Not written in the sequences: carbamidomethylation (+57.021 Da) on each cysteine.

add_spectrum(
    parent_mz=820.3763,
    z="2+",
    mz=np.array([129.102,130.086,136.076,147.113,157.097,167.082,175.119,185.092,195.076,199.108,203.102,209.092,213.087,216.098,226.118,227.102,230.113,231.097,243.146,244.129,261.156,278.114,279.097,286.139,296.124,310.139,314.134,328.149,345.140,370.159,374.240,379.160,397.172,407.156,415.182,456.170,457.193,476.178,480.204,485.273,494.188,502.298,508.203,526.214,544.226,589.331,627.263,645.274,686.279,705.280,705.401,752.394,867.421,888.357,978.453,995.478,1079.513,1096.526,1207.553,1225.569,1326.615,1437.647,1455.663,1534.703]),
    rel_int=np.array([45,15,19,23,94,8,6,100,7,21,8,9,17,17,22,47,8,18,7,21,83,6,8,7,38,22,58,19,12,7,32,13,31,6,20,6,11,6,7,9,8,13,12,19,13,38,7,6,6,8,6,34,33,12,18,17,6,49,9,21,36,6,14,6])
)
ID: SPETETQDYSQINK (confidence 0.99)
Modifications: none | Chemical formula: C68H106N18O29 | Monoisotopic mass: 1638.7373 Da | Cleavages seen: 12 of 13 | Observed mass: 1638.738 Da
Peak labels: 129.102 -> y1-H2O | 130.086 -> y1-NH3 | 136.076 -> imm Y | 147.113 -> y1 | 157.097 -> a2 | 167.082 -> b2-H2O | 185.092 -> b2 | 199.108 -> internal PE-CO | 203.102 -> internal ET-CO | 209.092 -> internal PE-H2O | 213.087 -> internal ET-H2O | 216.098 -> internal SQ | 227.102 -> internal PE | 230.113 -> internal TQ | 231.097 -> internal ET | 243.146 -> y2-H2O | 244.129 -> y2-NH3 | 261.156 -> y2 | 279.097 -> internal DY | 286.139 -> a3 | 296.124 -> b3-H2O | 310.139 -> internal PET-H2O | 314.134 -> b3 | 328.149 -> internal PET | 345.140 -> internal TQD | 374.240 -> y3 | 379.160 -> internal YSQ | 397.172 -> b4-H2O | 407.156 -> internal QDY | 415.182 -> b4 | 457.193 -> internal PETE | 485.273 -> y4-NH3 | 494.188 -> internal QDYS | 502.298 -> y4 | 508.203 -> internal TQDY | 526.214 -> b5-H2O | 544.226 -> b5 | 589.331 -> y5 | 627.263 -> b6-H2O | 645.274 -> b6 | 752.394 -> y6 | 867.421 -> y7 | 888.357 -> b8 | 978.453 -> y8-NH3 | 995.478 -> y8 | 1096.526 -> y9 | 1207.553 -> y10-H2O | 1225.569 -> y10 | 1326.615 -> y11 | 1437.647 -> y12-H2O | 1455.663 -> y12 | 1534.703 -> y13-H2O

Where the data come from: Species in the dataset: Spodoptera frugiperda and Trichoplusia ni. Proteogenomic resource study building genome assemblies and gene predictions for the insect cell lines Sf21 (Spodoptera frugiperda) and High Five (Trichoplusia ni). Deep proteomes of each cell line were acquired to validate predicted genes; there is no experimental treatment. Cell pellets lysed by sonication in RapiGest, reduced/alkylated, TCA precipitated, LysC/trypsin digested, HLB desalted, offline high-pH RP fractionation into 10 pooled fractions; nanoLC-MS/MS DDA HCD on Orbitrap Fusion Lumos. Conditions of this sample: strain: Sf21; material: cells; extract: tryptic peptides, high pH reversed-phase prefractionated; method: MaxQuant Andromeda peak list, HCD FTMS. Enzyme used for proteolysis: trypsin. Processing: isotope clusters collapsed and converted to charge 1; other peaks left as measured.